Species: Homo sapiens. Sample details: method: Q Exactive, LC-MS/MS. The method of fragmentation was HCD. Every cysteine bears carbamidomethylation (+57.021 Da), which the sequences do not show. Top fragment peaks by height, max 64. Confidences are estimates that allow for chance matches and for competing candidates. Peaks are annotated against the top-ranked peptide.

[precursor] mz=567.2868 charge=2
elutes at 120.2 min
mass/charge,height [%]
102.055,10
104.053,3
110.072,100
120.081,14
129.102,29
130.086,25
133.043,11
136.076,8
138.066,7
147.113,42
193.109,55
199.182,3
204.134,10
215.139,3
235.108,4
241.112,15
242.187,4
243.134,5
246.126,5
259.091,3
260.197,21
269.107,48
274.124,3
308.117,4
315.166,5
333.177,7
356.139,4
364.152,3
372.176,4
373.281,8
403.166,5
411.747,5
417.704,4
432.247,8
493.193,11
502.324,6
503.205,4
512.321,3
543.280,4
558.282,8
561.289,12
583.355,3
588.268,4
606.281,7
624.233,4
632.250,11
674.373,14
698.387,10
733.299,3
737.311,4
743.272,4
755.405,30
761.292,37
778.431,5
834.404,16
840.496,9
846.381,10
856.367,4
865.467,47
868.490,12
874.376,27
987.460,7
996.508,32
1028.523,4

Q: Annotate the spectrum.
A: {"147.11": "y1+ +K", "260.20": "y2+ +L", "373.28": "y3+ +L", "502.32": "y4+ +E", "778.43": "y6+ +FE", "865.47": "y7+ +S", "996.51": "y8+ +M", "269.11": "b2+ +HM", "356.14": "b3+ +S", "503.21": "b4+ +F", "632.25": "b5+ +E", "761.29": "b6+ +E", "874.38": "b7+ +L", "987.46": "b8+ +L", "129.10": "y1-H2O+", "130.09": "y1-NH3+", "242.19": "y2-H2O+", "856.37": "b7-H2O+", "241.11": "a2+", "733.30": "a6+", "846.38": "a7+", "558.28": "precursor-H2O++", "215.14": "internal-EL-CO", "235.11": "internal-SF", "243.13": "internal-EL", "259.09": "internal-EE", "364.15": "internal-SFE", "372.18": "internal-EEL", "493.19": "internal-SFEE", "102.06": "immonium E", "104.05": "immonium M", "110.07": "immonium H", "120.08": "immonium F"}

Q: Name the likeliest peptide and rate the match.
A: HMSFEELLK 99%

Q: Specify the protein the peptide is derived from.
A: Mitochondrial peptide methionine sulfoxide reductase (MSRA, Q9UJ68), residues 127 to 135.

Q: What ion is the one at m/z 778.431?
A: That peak, m/z 778.431, is y6+: the last 6 residues (FEELLK), charge 1+.

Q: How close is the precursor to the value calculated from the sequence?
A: The expected m/z is 567.2866, making the error +0.3 ppm.

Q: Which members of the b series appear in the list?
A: b2, b3, b4, b5, b6, b7 and b8.